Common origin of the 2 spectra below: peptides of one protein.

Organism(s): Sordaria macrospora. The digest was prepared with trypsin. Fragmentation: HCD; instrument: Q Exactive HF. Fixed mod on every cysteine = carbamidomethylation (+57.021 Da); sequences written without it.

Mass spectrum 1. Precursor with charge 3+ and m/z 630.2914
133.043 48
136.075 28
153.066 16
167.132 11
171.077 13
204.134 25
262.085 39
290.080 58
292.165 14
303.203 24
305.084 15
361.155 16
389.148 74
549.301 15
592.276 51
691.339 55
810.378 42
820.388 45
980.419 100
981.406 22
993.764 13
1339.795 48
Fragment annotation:
- y2 +GK, 204.134
- y3 +V, 303.203
- y5 +CE, 592.276
- y6 +V, 691.339
- y7 +E, 820.388
- y8 +C, 980.419
- b2 +YK, 292.165
- b5 +GTV, 549.301
- b7 +CT, 810.378
- internal CT, 262.085
- internal CE, 290.080
- internal TVC, 361.155
- internal VCE, 389.148
- C(cam) immonium, 133.043
- Y immonium, 136.075
Peptide call: YKGTVCTVCEVCEVGK, 99%

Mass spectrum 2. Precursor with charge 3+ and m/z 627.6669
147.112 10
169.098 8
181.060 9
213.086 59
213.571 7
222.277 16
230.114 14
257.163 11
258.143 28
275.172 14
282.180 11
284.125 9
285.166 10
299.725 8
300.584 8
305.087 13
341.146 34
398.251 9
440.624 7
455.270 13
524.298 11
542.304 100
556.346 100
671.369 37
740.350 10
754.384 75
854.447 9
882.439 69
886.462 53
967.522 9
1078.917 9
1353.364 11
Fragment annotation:
- y1 +K, 147.112
- y2 +Q, 275.172
- y5 +PAL, 556.346
- y6 +D, 671.369
- y8 +SQ, 886.462
- b2 +RQ, 285.166
- b3 +L, 398.251
- b4 +G, 455.270
- b5 +S, 542.304
- b7 +PD, 754.384
- b8 +Q, 882.439
- y2-H2O, 257.163
- y2-NH3, 258.143
- b5-H2O, 524.298
- a8, 854.447
- internal PA, 169.098
- internal PD, 213.086
- internal PAL, 282.180
- internal DPA, 284.125
- internal PDQ, 341.146
Peptide call: RQLGSPDQLSQDPALQK, 99%

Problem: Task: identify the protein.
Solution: Coatomer subunit alpha (SMACR_03535, A0A8S8ZZB5).

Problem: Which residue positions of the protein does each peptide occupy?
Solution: RQLGSPDQLSQDPALQK (1069-1085), YKGTVCTVCEVCEVGK (1199-1214).

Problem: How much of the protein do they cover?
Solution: Together they cover 33 out of 1223 residues (3%).